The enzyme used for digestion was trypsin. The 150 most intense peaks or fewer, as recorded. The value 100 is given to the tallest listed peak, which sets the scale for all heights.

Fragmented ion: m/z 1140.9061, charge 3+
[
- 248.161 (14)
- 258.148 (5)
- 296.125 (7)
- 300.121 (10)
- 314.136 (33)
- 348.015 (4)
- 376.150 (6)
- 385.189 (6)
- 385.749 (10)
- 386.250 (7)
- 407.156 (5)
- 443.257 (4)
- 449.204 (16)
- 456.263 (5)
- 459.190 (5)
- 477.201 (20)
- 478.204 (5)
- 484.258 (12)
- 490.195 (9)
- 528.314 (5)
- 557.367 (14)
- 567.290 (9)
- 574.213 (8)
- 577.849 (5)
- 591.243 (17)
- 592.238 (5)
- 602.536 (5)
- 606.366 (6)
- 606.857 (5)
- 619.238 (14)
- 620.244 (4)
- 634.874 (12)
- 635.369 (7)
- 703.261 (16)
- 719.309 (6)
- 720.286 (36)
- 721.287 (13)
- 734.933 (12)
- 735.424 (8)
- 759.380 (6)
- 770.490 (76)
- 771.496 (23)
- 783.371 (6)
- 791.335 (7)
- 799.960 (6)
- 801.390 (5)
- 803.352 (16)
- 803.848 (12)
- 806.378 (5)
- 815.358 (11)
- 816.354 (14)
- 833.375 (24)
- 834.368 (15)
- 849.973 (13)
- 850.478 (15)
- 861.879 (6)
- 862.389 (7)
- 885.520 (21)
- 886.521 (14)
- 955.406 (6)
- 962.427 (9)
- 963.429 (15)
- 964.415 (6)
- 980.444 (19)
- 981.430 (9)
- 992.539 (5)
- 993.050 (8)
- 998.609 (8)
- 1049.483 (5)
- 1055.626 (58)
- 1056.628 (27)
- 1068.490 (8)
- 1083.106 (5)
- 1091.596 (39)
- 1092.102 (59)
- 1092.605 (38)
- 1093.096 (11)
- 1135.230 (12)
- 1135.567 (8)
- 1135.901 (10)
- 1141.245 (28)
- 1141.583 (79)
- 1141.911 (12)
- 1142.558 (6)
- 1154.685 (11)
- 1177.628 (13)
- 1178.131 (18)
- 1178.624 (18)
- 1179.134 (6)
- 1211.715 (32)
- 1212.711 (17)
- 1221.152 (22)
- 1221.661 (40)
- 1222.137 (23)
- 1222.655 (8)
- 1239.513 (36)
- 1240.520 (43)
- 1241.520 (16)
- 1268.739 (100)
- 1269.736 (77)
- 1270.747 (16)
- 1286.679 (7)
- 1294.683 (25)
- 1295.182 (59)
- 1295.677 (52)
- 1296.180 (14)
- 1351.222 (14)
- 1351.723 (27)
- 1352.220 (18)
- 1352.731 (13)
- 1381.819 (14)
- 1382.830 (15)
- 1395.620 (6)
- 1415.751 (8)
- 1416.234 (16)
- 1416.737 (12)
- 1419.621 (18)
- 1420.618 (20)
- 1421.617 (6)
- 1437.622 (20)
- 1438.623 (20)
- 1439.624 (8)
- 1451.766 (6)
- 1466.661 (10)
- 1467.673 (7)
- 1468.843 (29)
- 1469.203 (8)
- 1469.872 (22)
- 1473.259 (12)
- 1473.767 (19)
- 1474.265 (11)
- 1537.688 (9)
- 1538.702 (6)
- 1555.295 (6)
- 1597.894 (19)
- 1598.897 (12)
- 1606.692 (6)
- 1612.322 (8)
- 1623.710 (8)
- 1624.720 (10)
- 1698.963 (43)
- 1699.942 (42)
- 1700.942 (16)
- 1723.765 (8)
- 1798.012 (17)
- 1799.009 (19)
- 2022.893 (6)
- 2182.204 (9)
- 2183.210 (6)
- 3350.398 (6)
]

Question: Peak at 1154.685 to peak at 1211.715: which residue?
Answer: The two peaks differ by 57.030; this matches glycine (G), residue mass 57.021.

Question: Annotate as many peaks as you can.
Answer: 248.16 y2; 557.37 y5; 770.49 y7; 385.75 y7++; 885.52 y8; 443.26 y8++; 998.61 y9; 1055.63 y10; 528.31 y10++; 1154.69 y11; 577.85 y11++; 1211.72 y12; 606.37 y12++; 1268.74 y13; 634.87 y13++; 1381.82 y14; 1468.84 y15; 734.93 y15++; 1597.89 y16; 1698.96 y17; 849.97 y17++; 1798.01 y18; 992.54 y19++; 2182.20 y21; 1091.60 y21++; 1177.63 y23++; 1221.15 y24++; 1294.68 y25++; 1351.22 y26++; 1415.75 y27++; 314.14 b3; 477.20 b4; 591.24 b5; 720.29 b6; 833.38 b7; 980.44 b8; 1239.51 b11; 1437.62 b13; 1623.71 b14; 1083.11 y21-NH3++; 296.13 b3-H2O; 459.19 b4-H2O; 574.21 b5-NH3; 703.26 b6-NH3; 815.36 b7-H2O; 816.35 b7-NH3; 962.43 b8-H2O; 963.43 b8-NH3; 1419.62 b13-H2O; 1420.62 b13-NH3; 1606.69 b14-NH3; 2022.89 b18-NH3; 449.20 a4; 1135.23 p-NH3+++; 258.15 internal SIG; 376.15 internal PDY; 385.19 internal PTW; 407.16 internal YNE; 484.26 internal PTWV; 490.20 internal PDYN; 619.24 internal PDYNE; 386.25 y7++ isotope; 478.20 b4 isotope; 620.24 internal PDYNE isotope; 635.37 y13++ isotope; 721.29 b6 isotope; 771.50 y7 isotope; 850.48 y17++ isotope; 886.52 y8 isotope; 1056.63 y10 isotope; 1092.10 y21++ isotope; 1092.61 y21++ 2nd isotope; 1135.57 p-NH3+++ isotope; 1135.90 p-NH3+++ 2nd isotope; 1178.13 y23++ isotope; 1178.62 y23++ 2nd isotope; 1179.13 y23++ 3rd isotope; 1212.71 y12 isotope; 1221.66 y24++ isotope; 1240.52 b11 isotope; 1241.52 b11 2nd isotope; 1269.74 y13 isotope; 1270.75 y13 2nd isotope; 1295.18 y25++ isotope; 1295.68 y25++ 2nd isotope; 1296.18 y25++ 3rd isotope; 1351.72 y26++ isotope; 1352.22 y26++ 2nd isotope; 1352.73 y26++ 3rd isotope; 1382.83 y14 isotope; 1421.62 b13-NH3 isotope; 1438.62 b13 isotope; 1439.62 b13 2nd isotope; 1598.90 y16 isotope; 1624.72 b14 isotope; 1799.01 y18 isotope; 2183.21 y21 isotope

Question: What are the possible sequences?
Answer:
1. TPDYNELFSGDPTWVTESIGGVGIDGRPLVTK 99%

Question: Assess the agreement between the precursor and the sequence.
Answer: Calculated m/z 1140.9034 implies an error of +2.3 ppm.

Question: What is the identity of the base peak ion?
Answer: m/z 1268.739 is assigned as y13, that is, the last 13 residues (GGVGIDGRPLVTK), charge 1+.

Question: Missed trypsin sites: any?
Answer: It has none.